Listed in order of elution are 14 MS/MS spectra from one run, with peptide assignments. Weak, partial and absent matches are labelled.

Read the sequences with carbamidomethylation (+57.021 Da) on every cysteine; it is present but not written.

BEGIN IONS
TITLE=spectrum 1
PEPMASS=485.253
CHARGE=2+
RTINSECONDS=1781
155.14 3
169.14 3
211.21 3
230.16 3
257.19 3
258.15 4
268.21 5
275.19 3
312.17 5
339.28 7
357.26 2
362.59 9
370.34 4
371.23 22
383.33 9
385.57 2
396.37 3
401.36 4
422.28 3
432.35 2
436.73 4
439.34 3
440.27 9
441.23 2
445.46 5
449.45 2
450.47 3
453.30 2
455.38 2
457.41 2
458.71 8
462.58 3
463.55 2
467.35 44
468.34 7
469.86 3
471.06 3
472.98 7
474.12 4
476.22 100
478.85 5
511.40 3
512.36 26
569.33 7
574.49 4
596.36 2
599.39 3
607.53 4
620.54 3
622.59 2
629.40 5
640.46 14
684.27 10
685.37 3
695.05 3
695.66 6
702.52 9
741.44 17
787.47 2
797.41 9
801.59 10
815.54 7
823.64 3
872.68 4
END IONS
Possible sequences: {"EVTQEDLK[Label:13C(6)15N(2)]": "almost certain"}
Chemical formula: C34[13C]6H68N8[15N]2O17
Backbone bonds with an ion: 6 of 7
Protein: Alkyl hydroperoxide reductase C (ahpC, P0A0B5)
Location: 25-32
Explained peaks:
m/z 155.14: y1
m/z 211.21: b2-H2O
m/z 268.21: y2
m/z 371.23: y6++
m/z 383.33: y3
m/z 440.27: b4-H2O
m/z 476.22: precursor-H2O++
m/z 512.36: y4
m/z 569.33: b5-H2O
m/z 640.46: y5
m/z 684.27: b6-H2O
m/z 702.52: b6
m/z 741.44: y6
m/z 797.41: b7-H2O
m/z 815.54: b7

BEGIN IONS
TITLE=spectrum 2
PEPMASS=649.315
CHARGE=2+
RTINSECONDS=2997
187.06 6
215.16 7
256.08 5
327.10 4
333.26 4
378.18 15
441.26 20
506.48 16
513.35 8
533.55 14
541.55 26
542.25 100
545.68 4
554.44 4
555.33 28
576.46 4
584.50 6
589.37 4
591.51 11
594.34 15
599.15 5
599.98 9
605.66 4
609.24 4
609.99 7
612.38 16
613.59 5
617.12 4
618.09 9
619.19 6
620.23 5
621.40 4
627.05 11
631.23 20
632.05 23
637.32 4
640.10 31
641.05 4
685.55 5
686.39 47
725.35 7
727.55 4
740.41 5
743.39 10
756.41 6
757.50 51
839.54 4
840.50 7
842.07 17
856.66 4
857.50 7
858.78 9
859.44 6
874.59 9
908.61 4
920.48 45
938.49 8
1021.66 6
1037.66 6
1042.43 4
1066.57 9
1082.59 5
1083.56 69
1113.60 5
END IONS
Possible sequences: {"TIYYAMNGQAR[Label:13C(6)15N(4)]": "almost certain"}
Chemical formula: C50[13C]6H86N12[15N]4O17S
Backbone bonds with an ion: 8 of 10
Protein: Pyruvate carboxylase (pycA, A0A0H3JRU9)
Location: 1043-1053
Explained peaks:
m/z 215.16: b2
m/z 256.08: y2
m/z 378.18: b3
m/z 441.26: y4
m/z 513.35: a4
m/z 542.25: y9++
m/z 555.33: y5
m/z 594.34: b5-H2O
m/z 612.38: b5
m/z 640.10: precursor-H2O++
m/z 686.39: y6
m/z 725.35: b6-H2O
m/z 740.41: y7-NH3
m/z 743.39: b6
m/z 757.50: y7
m/z 839.54: b7-H2O
m/z 840.50: b7-NH3
m/z 857.50: b7
m/z 920.48: y8
m/z 1042.43: b9
m/z 1066.57: y9-NH3
m/z 1083.56: y9
m/z 1113.60: b10

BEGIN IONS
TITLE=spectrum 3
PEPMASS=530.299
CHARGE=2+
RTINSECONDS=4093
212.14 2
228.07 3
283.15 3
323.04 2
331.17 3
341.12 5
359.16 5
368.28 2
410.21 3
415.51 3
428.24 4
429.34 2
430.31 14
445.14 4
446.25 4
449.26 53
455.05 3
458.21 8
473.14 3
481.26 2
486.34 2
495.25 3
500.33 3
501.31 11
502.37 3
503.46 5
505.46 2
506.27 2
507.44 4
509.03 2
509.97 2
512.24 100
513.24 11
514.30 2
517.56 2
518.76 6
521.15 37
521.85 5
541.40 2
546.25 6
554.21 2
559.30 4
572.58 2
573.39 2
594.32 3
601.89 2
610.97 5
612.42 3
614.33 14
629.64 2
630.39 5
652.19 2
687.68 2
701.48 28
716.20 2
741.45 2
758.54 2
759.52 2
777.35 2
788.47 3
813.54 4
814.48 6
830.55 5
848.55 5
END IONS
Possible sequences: {"GSTLSIAFAGK[Label:13C(6)15N(2)]": "almost certain"}
Chemical formula: C41[13C]6H78N10[15N]2O15
Backbone bonds with an ion: 7 of 10
Protein: Iron-sulfur cluster assembly SufBD family protein SAV0846 (SAV0846, Q99VF9)
Location: 311-321
Explained peaks:
m/z 212.14: y2
m/z 228.07: b3-H2O
m/z 283.15: y3
m/z 331.17: a4
m/z 341.12: b4-H2O
m/z 359.16: b4
m/z 428.24: b5-H2O
m/z 430.31: y4
m/z 446.25: b5
m/z 449.26: y9-H2O++
m/z 501.31: y5
m/z 502.37: y5 isotope
m/z 521.15: precursor-H2O++
m/z 559.30: b6
m/z 612.42: b7-H2O
m/z 614.33: y6
m/z 630.39: b7
m/z 701.48: y7
m/z 759.52: b8-H2O
m/z 814.48: y8
m/z 830.55: b9-H2O
m/z 848.55: b9

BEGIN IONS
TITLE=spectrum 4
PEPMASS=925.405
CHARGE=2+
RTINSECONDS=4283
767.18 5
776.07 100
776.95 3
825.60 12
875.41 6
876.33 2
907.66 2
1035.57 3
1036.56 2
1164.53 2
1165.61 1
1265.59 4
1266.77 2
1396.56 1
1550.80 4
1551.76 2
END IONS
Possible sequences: {"ISVPGMTECPNCGEYK[Label:13C(6)15N(2)]": "highly likely"}
Chemical formula: C70[13C]6H120N18[15N]2O27S3
Backbone bonds with an ion: 6 of 15
Protein: Large ribosomal subunit protein bL32 (rpmF, A6QFY1)
Location: 22-37
Explained peaks:
m/z 776.07: y13++
m/z 825.60: y14++
m/z 875.41: y7
m/z 876.33: y7 isotope
m/z 1035.57: y8
m/z 1036.56: y8 isotope
m/z 1164.53: y9
m/z 1165.61: y9 isotope
m/z 1265.59: y10
m/z 1266.77: y10 isotope
m/z 1550.80: y13
m/z 1551.76: y13 isotope

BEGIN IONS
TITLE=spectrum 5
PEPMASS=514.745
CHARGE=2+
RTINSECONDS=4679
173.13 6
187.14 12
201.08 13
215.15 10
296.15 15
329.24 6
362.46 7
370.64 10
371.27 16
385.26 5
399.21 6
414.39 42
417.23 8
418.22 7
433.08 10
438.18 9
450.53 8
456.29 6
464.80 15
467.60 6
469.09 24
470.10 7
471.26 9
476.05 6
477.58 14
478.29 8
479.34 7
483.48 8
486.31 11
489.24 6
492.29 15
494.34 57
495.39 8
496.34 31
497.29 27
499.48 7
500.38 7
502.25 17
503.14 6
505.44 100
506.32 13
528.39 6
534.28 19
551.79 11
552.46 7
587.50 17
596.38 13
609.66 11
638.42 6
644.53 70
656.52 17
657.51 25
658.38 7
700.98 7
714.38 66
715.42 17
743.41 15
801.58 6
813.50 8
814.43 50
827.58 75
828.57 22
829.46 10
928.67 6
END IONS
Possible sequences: {"DVAFYDYK[Label:13C(6)15N(2)]": "about even"}
Explained peaks:
m/z 187.14: a2
m/z 215.15: b2
m/z 433.08: y3 or b4
m/z 505.44: precursor-H2O++
m/z 596.38: y4 or b5
m/z 743.41: y5
m/z 814.43: y6

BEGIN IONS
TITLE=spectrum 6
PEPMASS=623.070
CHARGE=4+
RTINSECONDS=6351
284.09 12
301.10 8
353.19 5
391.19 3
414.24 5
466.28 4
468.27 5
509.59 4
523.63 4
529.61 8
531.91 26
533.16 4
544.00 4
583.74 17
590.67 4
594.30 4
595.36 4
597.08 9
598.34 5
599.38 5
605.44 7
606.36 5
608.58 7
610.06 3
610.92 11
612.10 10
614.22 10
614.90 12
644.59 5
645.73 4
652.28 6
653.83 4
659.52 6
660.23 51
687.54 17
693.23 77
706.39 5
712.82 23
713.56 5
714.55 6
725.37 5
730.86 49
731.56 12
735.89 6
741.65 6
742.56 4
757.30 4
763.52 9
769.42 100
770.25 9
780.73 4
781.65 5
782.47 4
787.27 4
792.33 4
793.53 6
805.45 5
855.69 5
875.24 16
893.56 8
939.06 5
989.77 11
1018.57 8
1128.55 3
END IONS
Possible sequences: {"TNHGTTRALLN[Deamidated]NMVQGVSQGYVK": "more likely than not", "TNHGTTRALLNN[Deamidated]MVQGVSQGYVK": "less likely"}
Protein: Large ribosomal subunit protein uL6 (rplF, A6QJ77)
Location: 63-85
Explained peaks under the best match:
m/z 353.19: b3
m/z 466.28: y4
m/z 598.34: y11++
m/z 660.23: y18+++
m/z 712.82: y13++
m/z 769.42: y14++

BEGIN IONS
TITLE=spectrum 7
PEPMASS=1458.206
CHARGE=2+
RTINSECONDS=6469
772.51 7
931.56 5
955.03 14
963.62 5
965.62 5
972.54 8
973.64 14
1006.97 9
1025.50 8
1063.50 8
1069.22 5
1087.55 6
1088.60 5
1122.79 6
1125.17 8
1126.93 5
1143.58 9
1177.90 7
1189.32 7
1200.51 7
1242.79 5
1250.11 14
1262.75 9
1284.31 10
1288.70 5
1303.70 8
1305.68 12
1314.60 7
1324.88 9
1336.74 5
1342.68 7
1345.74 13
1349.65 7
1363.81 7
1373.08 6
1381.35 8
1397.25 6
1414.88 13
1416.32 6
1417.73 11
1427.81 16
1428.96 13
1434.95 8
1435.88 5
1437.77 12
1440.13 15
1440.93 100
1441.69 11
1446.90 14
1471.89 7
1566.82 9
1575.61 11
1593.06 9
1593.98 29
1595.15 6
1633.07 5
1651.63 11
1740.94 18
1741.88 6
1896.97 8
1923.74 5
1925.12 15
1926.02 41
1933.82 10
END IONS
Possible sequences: {"QPTPDK[Label:13C(6)15N(2)]AEDNAFFPSPYSLSQYTAPK[Label:13C(6)15N(2)]": "highly likely"}
Chemical formula: C120[13C]12H191N27[15N]4O43
Backbone bonds with an ion: 8 of 25
Protein: Protein/nucleic acid deglycase HchA (hchA, A6QEK3)
Location: 11-36
Explained peaks:
m/z 963.62: y17++
m/z 972.54: b9-H2O
m/z 973.64: b9-NH3
m/z 1087.55: b10-NH3
m/z 1189.32: y21++
m/z 1262.75: y11
m/z 1305.68: b12-NH3
m/z 1336.74: y24-H2O++
m/z 1345.74: y24++
m/z 1349.65: y12
m/z 1446.90: y13
m/z 1566.82: b14
m/z 1593.98: y14
m/z 1595.15: y14 isotope
m/z 1740.94: y15
m/z 1741.88: y15 isotope
m/z 1896.97: b17-NH3
m/z 1926.02: y17

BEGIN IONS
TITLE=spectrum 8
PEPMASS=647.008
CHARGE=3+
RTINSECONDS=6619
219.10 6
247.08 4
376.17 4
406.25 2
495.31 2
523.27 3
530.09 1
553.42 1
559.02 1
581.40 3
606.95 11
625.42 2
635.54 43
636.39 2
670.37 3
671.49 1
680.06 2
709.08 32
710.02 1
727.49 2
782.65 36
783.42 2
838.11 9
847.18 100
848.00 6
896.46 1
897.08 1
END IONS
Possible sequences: {"FVEFFGPGVQHLPLADR[Label:13C(6)15N(4)]": "almost certain"}
Chemical formula: C86[13C]6H133N19[15N]4O23
Backbone bonds with an ion: 6 of 16
Protein: Aconitate hydratase A (acnA, P63433)
Location: 284-300
Explained peaks:
m/z 219.10: a2
m/z 247.08: b2
m/z 376.17: b3
m/z 495.31: a4
m/z 523.27: b4
m/z 581.40: y5
m/z 606.95: y11++
m/z 635.54: y12++
m/z 670.37: b5
m/z 671.49: b5 isotope
m/z 709.08: y13++
m/z 727.49: b6
m/z 782.65: y14++
m/z 838.11: y15-H2O++
m/z 847.18: y15++

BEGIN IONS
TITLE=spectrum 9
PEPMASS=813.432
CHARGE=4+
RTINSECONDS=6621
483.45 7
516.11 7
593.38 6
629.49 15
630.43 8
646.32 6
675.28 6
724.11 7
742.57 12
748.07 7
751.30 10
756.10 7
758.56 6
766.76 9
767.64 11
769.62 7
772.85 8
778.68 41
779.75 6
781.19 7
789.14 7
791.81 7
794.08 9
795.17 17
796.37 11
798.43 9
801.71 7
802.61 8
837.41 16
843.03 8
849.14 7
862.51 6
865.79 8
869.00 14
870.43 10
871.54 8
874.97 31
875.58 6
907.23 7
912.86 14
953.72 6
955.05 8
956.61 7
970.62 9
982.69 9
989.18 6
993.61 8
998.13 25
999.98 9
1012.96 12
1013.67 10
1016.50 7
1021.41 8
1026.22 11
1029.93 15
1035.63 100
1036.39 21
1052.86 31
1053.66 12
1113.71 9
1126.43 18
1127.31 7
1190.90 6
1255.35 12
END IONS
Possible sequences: {"LKTGQETEINAPGPHITSTQFEQLLQQIK selected as M+1": "about even", "LKTGQETEIN[Deamidated]APGPHITSTQFEQLLQQIK": "less likely", "LKTGQETEINAPGPHITSTQ[Deamidated]FEQLLQQIK": "less likely", "LKTGQETEINAPGPHITSTQFEQ[Deamidated]LLQQIK": "less likely"}
Explained peaks under the best match:
m/z 593.38: b11++
m/z 629.49: y5
m/z 630.43: y5 isotope
m/z 742.57: y6
m/z 758.56: b7
m/z 778.68: b15-H2O++
m/z 870.43: y7 or b8-NH3
m/z 955.05: b26+++
m/z 982.69: y8-NH3 or b9-H2O
m/z 1035.63: b28+++
m/z 1052.86: b20++
m/z 1126.43: b21++
m/z 1190.90: b22++

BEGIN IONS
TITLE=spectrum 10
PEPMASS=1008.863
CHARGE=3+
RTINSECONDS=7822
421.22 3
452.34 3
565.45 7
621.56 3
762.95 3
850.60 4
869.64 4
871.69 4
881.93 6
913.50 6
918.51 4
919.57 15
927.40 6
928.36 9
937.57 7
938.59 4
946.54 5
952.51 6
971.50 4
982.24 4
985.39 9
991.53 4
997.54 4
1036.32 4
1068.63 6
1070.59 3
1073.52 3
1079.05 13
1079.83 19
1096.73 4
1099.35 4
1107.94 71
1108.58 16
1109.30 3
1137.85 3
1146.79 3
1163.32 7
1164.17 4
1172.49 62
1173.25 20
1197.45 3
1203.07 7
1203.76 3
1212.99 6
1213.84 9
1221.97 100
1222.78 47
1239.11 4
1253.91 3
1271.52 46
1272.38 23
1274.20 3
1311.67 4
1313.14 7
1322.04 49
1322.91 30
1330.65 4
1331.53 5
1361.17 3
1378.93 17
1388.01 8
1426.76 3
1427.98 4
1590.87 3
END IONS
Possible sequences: {"IGVLTVVEGSTDEEAAR[Label:13C(6)15N(4)]DVAMHIAAINPK[Label:13C(6)15N(2)]": "almost certain"}
Chemical formula: C117[13C]12H216N30[15N]6O44S
Backbone bonds with an ion: 11 of 28
Protein: Elongation factor Ts (tsf, A6QGF7)
Location: 163-191
Explained peaks:
m/z 565.45: b6-H2O
m/z 621.56: y6
m/z 762.95: y14++
m/z 850.60: b9-H2O
m/z 869.64: b17++
m/z 871.69: y8
m/z 937.57: b10-H2O
m/z 938.59: b10-H2O isotope
m/z 985.39: y18++ or y9-NH3
m/z 1073.52: y10
m/z 1079.05: y20++
m/z 1107.94: y21++
m/z 1172.49: y11 or y22++
m/z 1221.97: y23++
m/z 1271.52: y24++
m/z 1322.04: y25++
m/z 1427.98: y27++

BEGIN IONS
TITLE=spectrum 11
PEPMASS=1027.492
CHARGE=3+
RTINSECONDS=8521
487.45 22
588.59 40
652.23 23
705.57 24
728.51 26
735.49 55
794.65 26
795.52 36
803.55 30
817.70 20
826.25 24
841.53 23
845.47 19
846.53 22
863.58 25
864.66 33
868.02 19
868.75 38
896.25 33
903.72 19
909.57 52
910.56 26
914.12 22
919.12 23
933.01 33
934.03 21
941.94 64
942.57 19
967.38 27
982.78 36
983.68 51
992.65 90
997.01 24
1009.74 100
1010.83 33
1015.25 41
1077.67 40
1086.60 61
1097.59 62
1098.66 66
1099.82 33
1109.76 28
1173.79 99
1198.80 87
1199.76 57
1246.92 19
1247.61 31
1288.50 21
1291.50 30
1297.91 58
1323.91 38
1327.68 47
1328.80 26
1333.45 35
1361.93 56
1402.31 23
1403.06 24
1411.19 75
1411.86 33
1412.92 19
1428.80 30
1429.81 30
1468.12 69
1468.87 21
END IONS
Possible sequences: {"GKENAFFDPN[Deamidated]TEMGLTETAYQFTAGVLK": "more likely than not", "GKEN[Deamidated]AFFDPNTEMGLTETAYQFTAGVLK": "less likely"}
Explained peaks under the best match:
m/z 487.45: y5
m/z 588.59: y6
m/z 735.49: y7
m/z 794.65: b7
m/z 846.53: y8-NH3
m/z 863.58: y8
m/z 909.57: b8
m/z 910.56: b8 isotope
m/z 941.94: b17++
m/z 992.65: b18++
m/z 1086.60: y20++
m/z 1097.59: y10
m/z 1109.76: b20++
m/z 1173.79: b21++
m/z 1198.80: y11
m/z 1199.76: y11 isotope
m/z 1291.50: y23++
m/z 1297.91: b23++
m/z 1327.68: y12
m/z 1328.80: y12 isotope
m/z 1333.45: b24++
m/z 1361.93: b25++
m/z 1402.31: b26-H2O++
m/z 1411.19: b26++
m/z 1428.80: y13
m/z 1429.81: y13 isotope
m/z 1468.12: b27++

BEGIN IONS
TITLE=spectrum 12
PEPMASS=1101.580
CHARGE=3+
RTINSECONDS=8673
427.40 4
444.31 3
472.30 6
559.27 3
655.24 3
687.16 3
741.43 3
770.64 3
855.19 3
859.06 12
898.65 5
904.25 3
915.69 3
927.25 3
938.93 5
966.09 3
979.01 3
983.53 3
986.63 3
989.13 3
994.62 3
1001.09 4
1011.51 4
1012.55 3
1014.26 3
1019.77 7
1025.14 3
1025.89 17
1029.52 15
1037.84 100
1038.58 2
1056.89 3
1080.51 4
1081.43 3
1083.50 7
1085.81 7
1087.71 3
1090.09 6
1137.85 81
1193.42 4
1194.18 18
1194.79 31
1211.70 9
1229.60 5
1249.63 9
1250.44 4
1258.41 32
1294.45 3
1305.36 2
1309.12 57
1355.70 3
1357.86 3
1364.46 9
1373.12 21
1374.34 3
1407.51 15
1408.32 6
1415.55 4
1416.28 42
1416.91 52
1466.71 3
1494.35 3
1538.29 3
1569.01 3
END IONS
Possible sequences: {"DLSGVSQTQISLPFISAGENGPLHLEVNLTR[Label:13C(6)15N(4)]": "almost certain"}
Chemical formula: C138[13C]6H234N36[15N]4O48
Backbone bonds with an ion: 13 of 30
Protein: Chaperone protein DnaK (dnaK, A6QHC3)
Location: 242-272
Explained peaks:
m/z 472.30: b5
m/z 559.27: b6
m/z 741.43: y6
m/z 859.06: y16++
m/z 966.09: b19++
m/z 989.13: y18++
m/z 1011.51: b10-H2O
m/z 1025.89: y29+++
m/z 1029.52: b10
m/z 1037.84: y19++
m/z 1087.71: y9-NH3
m/z 1137.85: y21++
m/z 1194.18: y22++
m/z 1211.70: b12-H2O
m/z 1229.60: b12
m/z 1249.63: y23-NH3++ or y23-H2O++
m/z 1258.41: y23++
m/z 1309.12: y24++
m/z 1355.70: y12-NH3
m/z 1373.12: y25++
m/z 1407.51: y26-H2O++
m/z 1416.28: y26++
m/z 1494.35: y28++

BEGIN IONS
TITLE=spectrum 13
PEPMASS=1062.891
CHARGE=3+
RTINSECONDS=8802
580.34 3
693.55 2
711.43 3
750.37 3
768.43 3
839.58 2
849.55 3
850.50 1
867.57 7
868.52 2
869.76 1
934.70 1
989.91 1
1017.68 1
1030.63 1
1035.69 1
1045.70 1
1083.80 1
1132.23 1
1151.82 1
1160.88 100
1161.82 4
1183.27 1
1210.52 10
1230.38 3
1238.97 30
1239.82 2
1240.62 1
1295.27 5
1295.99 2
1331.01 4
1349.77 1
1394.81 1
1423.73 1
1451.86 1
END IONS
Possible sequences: {"SYFEALGVPAGQVYPIAYEK[Label:13C(6)15N(2)]DAIELIADK[Label:13C(6)15N(2)]": "highly likely"}
Chemical formula: C136[13C]12H224N28[15N]4O45
Backbone bonds with an ion: 5 of 28
Protein: Uncharacterized protein (NWMN_1746, A0A0H3KHB9)
Location: 73-101
Explained peaks:
m/z 580.34: b5-H2O
m/z 711.43: b6
m/z 750.37: b7-H2O
m/z 768.43: b7
m/z 849.55: b8-H2O
m/z 850.50: b8-H2O isotope
m/z 867.57: b8
m/z 868.52: b8 isotope
m/z 1160.88: y21++
m/z 1210.52: y22++
m/z 1238.97: y23++
m/z 1295.27: y24++
m/z 1331.01: y25++

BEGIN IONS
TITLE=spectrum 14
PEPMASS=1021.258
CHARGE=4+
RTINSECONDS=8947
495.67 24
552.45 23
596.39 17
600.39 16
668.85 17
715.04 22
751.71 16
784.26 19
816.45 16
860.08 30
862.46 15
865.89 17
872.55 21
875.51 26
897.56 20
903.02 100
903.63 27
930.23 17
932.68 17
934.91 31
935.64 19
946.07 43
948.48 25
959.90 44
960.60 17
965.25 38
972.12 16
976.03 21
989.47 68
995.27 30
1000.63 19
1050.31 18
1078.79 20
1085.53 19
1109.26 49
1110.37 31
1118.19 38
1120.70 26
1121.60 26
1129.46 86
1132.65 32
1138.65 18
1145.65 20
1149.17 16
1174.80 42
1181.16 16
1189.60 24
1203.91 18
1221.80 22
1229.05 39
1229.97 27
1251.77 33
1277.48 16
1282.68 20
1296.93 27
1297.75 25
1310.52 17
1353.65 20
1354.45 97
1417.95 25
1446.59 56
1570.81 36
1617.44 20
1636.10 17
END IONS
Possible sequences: not identified

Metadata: Organism of origin: Staphylococcus aureus subsp. aureus str. Newman. The protein sample was treated with trypsin for digestion. Peptides were fragmented with CID. Expect fragment mass errors of up to 0.5 m/z.